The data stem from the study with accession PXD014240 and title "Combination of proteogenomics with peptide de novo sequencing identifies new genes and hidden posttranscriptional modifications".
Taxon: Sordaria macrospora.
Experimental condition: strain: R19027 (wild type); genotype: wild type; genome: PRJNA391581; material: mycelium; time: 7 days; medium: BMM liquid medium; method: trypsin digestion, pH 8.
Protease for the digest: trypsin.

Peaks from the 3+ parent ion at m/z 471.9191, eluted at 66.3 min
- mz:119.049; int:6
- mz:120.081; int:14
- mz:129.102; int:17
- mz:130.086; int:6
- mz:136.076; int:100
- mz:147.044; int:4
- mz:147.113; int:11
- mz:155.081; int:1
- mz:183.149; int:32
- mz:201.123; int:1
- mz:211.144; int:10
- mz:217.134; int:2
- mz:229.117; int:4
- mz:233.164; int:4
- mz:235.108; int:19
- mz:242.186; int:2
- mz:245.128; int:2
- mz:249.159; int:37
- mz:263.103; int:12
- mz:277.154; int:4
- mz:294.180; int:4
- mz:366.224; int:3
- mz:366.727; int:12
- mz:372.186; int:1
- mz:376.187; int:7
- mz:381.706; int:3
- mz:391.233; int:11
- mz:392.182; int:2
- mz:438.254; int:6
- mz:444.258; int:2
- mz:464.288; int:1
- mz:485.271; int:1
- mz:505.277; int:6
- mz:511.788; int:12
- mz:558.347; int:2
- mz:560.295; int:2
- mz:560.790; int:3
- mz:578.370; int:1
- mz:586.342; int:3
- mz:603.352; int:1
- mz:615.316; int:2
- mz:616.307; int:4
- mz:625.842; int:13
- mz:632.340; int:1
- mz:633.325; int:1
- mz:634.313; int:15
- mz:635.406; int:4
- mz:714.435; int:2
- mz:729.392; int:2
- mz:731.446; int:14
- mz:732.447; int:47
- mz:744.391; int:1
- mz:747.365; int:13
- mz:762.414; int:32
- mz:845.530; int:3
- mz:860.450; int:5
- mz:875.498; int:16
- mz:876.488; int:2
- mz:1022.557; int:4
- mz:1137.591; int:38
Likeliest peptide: YLDFLKENPFK (prob. 99%)
Chemical formula: C69H100N14O18
Theoretical neutral mass: 1412.7340 Da
Error: +1.0 ppm
Bond coverage: 10 of 10
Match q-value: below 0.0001
Source protein: N-acetyltransferase domain-containing protein (SMACR_01258, A0A8S8ZUM6)
Residues: 370-380
Precursor neutral mass: 1412.735 Da
Fragment matches: 136.076 [immonium Y], 1137.591 [y9], 249.159 [a2], 762.414 [y6], 235.108 [internal-DF-CO], 129.102 [y1-H2O], 875.498 [y7], 634.313 [y5], 120.081 [immonium F], 625.842 [y10++], 263.103 [internal-DF], 511.788 [y8++], 147.113 [y1], 391.233 [y3], 376.187 [internal-LDF], 505.277 [y4], 438.254 [y7++], 130.086 [y1-NH3], 616.307 [y5-H2O], 294.180 [y2], 277.154 [b2], 229.117 [internal-LD], 1022.557 [y8], 381.706 [y6++], 560.790 [b9++], 392.182 [b3], 217.134 [internal-PF-CO], 242.186 [internal-LK], 560.295 [y9-H2O++], 245.128 [internal-PF], 201.123 [internal-LD-CO], 372.186 [internal-KEN], 485.271 [internal-LKEN]